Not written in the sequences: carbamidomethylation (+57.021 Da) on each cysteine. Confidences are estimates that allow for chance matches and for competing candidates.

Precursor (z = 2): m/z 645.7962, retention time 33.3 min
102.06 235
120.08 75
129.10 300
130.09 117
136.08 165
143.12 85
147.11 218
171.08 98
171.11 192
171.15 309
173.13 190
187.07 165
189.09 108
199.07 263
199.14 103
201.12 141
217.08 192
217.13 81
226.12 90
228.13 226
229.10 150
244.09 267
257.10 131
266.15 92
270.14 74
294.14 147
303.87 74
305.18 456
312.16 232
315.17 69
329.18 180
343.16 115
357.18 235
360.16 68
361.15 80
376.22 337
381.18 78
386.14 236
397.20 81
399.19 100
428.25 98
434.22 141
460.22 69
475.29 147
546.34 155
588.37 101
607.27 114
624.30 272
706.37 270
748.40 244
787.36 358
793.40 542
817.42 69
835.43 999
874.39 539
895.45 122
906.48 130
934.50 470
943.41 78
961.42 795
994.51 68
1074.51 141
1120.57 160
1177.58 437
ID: ESLSSYW(kyn)ESAK
Probability correct: 90%
Mods: oxidation to kynurenine on W7
Monoisotopic mass: 1289.5776 Da
Error: +0.2 ppm
Intensity explained: 38%
Protein's organism: Homo sapiens
Precursor neutral mass: 1289.578 Da
Residues whose order the peaks leave open: E1-S2, S9-A10
Peak assignments: y8 (961.42), y7 (874.39), y3 (305.18), y6 (787.36), y1-18 (129.10), y5 (624.30), b2-18 (199.07), a1 (102.06), b3-18 (312.16), y1 (147.11), b2 (217.08), Y immonium (136.08), y4 (434.22), y9 (1074.51), y2-17 (201.12), y1-17 (130.09), y5-17 (607.27), a2 (189.09), b4-18 (399.19), y8-18 (943.41)

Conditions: The sample was obtained from Homo sapiens. Experimental condition: material: right atrium biopsy; clinical group: mitral valve regurgitation; fraction: 8. Proteins were digested with trypsin. Setup: Q Exactive, HCD.